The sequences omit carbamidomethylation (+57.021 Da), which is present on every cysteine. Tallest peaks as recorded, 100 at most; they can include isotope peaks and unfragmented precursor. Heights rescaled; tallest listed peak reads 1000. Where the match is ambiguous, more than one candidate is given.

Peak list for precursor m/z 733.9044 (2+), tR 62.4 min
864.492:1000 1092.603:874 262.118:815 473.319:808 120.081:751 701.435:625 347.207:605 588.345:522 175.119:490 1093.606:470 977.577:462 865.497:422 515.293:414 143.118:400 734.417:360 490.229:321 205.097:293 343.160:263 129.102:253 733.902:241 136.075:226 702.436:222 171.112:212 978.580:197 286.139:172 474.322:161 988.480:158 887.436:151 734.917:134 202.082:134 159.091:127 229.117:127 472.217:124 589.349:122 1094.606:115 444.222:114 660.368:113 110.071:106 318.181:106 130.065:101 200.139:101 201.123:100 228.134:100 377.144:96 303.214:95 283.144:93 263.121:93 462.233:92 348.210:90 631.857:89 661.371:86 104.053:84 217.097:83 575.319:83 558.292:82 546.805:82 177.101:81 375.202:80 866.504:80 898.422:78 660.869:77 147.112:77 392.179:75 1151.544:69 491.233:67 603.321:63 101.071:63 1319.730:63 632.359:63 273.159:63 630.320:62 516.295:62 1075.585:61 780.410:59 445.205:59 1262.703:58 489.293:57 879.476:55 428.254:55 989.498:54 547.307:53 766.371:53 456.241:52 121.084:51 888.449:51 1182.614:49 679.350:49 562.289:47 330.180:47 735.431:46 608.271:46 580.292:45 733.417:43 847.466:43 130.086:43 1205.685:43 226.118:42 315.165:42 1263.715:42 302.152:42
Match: FGGIDLYIN(deam)GIKR 0.99
Modified residues: deamidation on N9
Chemical formula: C68H107N17O19
Theoretical neutral mass: 1465.7929 Da
Precursor mass error: +0.9 ppm
Intensity explained: 72%
Organism: Homo sapiens
Fragment annotation:
ion	m/z
Imm-F	120.081
Imm-F M+1	121.084
Imm-Y	136.075
y1	175.119
a2	177.101
internal ID-CO	201.123
b2	205.097
internal GGI	228.134
internal ID	229.117
b3	262.118
b3 M+1	263.121
internal GID	286.139
y2	303.214
internal GGID	343.160
a4	347.207
a4 M+1	348.210
b4	375.202
internal DLY	392.179
a5	462.233
b5-H2O	472.217
y4	473.319
y4 M+1	474.322
y8++	489.293
b5	490.229
b5 M+1	491.233
y9++	546.805
y9++ M+1	547.307
y5	588.345
y5 M+1	589.349
y11++	631.857
y11++ M+1	632.359
y12++	660.368
y12++ M+1	660.869
y12++ M+2	661.371
y6	701.435
y6 M+1	702.436
precursor++	733.902
b7	766.371
y7-NH3	847.466
y7	864.492
y7 M+1	865.497
y7 M+2	866.504
y8	977.577
y8 M+1	978.580
y9-NH3	1075.585
y9	1092.603
y9 M+1	1093.606
y9 M+2	1094.606
y10	1205.685
y11	1262.703
y11 M+1	1263.715
y12	1319.730
Likely also present: AVFYTWADPVGSR (2+, m/z 734.87): b2 171.112, b3 318.181, y5 515.293, y6 630.320, y8 887.436, y9 988.480, y10 1151.544

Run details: Biological source: Homo sapiens. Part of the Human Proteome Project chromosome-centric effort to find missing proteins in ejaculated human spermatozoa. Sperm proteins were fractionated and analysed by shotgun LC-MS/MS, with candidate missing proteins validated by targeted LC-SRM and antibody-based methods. Recorded for this sample: material: ejaculated spermatozoa. Digest: trypsin. Ions fragmented via HCD.